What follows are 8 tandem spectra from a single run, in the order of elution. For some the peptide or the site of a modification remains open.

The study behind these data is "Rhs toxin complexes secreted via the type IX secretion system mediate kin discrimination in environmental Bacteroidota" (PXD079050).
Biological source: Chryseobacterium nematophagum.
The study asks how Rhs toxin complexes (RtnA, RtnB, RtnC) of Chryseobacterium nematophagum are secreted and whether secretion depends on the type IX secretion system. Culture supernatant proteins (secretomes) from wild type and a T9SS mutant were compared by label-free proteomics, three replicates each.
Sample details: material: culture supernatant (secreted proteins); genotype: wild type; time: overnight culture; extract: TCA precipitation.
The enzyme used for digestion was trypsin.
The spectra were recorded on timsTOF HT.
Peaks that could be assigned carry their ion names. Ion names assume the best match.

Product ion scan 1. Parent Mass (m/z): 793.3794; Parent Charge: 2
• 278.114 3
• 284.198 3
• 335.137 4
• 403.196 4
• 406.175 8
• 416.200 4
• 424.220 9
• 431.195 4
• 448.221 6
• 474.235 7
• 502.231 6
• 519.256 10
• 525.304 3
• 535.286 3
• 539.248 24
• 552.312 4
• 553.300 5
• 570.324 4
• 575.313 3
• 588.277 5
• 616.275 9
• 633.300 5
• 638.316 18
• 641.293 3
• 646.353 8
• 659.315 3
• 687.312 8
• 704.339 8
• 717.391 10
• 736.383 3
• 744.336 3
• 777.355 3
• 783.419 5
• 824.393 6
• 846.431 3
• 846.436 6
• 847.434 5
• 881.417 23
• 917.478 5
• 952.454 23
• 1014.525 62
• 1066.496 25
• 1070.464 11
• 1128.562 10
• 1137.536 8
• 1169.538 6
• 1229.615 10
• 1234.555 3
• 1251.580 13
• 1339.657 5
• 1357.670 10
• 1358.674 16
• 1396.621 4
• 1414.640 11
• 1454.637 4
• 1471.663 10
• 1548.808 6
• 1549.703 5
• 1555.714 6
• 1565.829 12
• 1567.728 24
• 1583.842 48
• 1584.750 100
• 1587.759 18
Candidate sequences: unknown
Several fragments fit a peptide of similar m/z: IGYNANAGWVDNYK/2 at m/z 792.88, with y3 424.22, b4 448.22, b5 519.26, y4 539.25, b6 633.30, y5 638.32, b7 704.34, y6 824.39, y7 881.42, y8 952.45, y9 1066.50, y10 1137.54, y11 1251.58, y12 1414.64, y13 1471.66

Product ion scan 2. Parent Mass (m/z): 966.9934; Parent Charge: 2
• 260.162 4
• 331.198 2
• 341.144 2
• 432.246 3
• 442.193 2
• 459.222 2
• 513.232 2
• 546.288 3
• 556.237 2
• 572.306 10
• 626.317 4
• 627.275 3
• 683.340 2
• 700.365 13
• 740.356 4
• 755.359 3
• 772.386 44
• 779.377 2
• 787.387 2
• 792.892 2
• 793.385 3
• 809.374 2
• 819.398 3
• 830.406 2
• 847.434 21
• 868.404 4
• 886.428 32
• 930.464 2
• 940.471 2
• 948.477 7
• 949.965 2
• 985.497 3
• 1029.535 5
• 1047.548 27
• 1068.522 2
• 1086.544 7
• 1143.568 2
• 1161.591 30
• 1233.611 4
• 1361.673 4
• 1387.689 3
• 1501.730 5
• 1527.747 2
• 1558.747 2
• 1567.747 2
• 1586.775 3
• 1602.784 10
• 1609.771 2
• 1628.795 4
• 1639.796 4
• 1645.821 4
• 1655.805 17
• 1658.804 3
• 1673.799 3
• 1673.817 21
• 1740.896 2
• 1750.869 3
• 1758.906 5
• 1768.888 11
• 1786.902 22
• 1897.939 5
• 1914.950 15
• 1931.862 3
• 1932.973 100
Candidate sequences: no confident match

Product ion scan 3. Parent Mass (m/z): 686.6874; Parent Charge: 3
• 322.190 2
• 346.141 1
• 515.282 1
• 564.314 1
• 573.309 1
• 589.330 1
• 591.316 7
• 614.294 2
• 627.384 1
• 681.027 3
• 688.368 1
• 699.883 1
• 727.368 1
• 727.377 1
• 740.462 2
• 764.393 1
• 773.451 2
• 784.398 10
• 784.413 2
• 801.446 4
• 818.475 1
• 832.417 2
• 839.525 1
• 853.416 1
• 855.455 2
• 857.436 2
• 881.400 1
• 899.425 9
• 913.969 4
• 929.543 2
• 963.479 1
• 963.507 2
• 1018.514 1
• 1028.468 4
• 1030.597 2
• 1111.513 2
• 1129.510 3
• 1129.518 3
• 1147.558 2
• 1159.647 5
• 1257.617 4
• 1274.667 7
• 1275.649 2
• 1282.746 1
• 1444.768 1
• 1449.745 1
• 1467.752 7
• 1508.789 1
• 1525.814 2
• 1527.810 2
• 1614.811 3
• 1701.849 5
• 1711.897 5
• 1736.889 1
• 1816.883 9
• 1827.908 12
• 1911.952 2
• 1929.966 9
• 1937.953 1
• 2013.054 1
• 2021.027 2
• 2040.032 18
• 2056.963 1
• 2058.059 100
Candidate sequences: unassigned
Several fragments fit a peptide of similar m/z: MVDWQDGEEKVIIVGPNK/3 at m/z 686.34, with b3 346.14, y6 627.38, y7 740.46, y14 1525.81, y15 1711.90

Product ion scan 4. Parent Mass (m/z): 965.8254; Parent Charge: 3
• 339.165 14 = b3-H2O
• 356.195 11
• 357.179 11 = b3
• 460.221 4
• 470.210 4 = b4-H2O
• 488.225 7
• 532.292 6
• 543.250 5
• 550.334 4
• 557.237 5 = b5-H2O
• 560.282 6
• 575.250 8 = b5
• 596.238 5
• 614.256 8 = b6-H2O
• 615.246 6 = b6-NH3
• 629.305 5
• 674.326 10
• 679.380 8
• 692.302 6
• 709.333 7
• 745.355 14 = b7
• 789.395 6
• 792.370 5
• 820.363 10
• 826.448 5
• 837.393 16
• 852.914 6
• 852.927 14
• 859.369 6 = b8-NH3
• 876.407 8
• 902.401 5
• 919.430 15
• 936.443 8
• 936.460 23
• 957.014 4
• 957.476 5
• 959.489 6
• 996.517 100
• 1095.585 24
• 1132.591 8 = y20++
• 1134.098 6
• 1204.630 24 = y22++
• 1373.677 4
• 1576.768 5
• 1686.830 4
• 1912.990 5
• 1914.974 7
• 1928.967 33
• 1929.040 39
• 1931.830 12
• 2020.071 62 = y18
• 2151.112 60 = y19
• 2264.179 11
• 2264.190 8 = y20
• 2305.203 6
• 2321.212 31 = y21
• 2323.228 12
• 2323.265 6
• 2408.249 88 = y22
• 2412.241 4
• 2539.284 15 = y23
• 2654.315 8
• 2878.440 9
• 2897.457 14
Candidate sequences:
* EINMSGIMPGNYIISVETQTQTVNKK: 60%
* something else: 40%

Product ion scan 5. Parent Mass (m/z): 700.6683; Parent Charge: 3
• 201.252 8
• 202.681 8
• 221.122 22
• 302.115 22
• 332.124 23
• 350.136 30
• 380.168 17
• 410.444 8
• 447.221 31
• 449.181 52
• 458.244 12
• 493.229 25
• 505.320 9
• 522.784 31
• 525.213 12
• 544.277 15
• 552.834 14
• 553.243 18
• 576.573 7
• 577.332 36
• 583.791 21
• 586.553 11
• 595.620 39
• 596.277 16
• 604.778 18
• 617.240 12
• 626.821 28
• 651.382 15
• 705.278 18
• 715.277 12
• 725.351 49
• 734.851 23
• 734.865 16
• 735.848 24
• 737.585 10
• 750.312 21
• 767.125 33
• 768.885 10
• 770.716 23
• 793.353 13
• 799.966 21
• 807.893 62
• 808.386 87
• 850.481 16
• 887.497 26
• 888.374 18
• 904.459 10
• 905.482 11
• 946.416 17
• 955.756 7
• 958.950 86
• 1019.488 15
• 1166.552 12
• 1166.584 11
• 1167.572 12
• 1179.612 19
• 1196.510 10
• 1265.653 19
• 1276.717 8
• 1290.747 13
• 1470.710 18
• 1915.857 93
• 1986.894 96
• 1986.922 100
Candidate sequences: unknown

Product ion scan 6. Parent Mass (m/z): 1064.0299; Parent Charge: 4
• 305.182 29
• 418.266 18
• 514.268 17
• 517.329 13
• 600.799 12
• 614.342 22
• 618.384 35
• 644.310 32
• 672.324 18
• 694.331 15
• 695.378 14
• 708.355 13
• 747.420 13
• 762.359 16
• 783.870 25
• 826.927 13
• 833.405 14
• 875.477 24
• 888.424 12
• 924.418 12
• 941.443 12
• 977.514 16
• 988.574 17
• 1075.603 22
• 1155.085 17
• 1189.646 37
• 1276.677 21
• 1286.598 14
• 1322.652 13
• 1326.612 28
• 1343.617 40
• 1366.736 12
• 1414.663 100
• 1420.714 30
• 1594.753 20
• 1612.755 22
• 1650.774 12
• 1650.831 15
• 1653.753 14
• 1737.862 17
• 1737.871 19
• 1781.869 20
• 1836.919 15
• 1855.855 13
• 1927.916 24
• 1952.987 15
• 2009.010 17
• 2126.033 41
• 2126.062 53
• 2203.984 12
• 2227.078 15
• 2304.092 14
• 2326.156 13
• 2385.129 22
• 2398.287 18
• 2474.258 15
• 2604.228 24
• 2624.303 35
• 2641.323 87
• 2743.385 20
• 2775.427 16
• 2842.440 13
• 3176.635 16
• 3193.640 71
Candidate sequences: unassigned

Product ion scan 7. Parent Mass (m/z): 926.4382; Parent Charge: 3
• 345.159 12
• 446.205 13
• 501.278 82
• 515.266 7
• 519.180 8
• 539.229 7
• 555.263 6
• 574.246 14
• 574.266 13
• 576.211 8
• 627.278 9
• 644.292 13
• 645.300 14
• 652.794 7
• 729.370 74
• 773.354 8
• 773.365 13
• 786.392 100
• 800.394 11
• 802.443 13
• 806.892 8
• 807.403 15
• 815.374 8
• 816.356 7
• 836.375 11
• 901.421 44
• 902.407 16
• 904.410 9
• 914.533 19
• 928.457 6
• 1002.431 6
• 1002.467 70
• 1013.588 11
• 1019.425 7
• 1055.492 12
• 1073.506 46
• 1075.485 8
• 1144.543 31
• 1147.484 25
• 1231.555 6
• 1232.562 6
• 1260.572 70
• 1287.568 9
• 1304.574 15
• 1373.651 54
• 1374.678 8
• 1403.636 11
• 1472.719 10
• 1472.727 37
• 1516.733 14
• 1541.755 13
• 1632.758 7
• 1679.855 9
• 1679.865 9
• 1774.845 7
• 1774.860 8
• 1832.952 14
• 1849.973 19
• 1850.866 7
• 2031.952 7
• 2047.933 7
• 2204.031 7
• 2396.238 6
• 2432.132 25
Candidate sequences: no reliable match
Several fragments fit a peptide of similar m/z: NMVTGAAQMDGAILVC(+57.02)AATDGPMPQTR/3 at m/z 926.10, with b3 345.16, b4 446.21, y4 501.28, b6 574.27, b7 645.30, y6 729.37, b8 773.37, y7 786.39, y8 901.42, y9 1002.47, b10 1019.43, y10 1073.51, y11 1144.54, b12 1147.48, b13 1260.57, y12 1304.57, b14 1373.65, y13 1403.64, b15 1472.73, y14 1516.73, b16 1632.76, b21 2047.93, y24 2432.13

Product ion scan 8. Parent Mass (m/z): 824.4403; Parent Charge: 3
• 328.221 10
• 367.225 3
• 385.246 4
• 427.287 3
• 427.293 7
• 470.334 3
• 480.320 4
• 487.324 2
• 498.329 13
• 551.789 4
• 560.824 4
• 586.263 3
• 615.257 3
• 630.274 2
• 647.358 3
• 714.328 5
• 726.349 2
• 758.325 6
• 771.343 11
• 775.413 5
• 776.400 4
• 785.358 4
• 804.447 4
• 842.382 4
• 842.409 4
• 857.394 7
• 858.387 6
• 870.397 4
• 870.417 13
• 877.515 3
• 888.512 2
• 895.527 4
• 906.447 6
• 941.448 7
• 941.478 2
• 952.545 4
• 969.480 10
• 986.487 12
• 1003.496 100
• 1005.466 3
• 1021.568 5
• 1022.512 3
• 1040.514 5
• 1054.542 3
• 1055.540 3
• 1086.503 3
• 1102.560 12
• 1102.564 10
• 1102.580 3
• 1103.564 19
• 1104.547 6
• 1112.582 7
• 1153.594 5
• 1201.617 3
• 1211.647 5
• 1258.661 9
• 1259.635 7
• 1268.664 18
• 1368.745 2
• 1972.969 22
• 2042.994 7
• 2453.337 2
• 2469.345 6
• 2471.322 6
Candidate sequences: no confident match
Several fragments fit a peptide of similar m/z: TLIVAPQTAGC(+57.02)VGVVPMQC(+57.02)LQVK/3 at m/z 823.76, with b3 328.22, b4 427.29, y4 487.32, b5 498.33, y5 647.36, y6 775.41, b9 895.53, y7 906.45, b10 952.55, y9 1102.58, b11 1112.58, b12 1211.65, y11 1258.66, b13 1268.66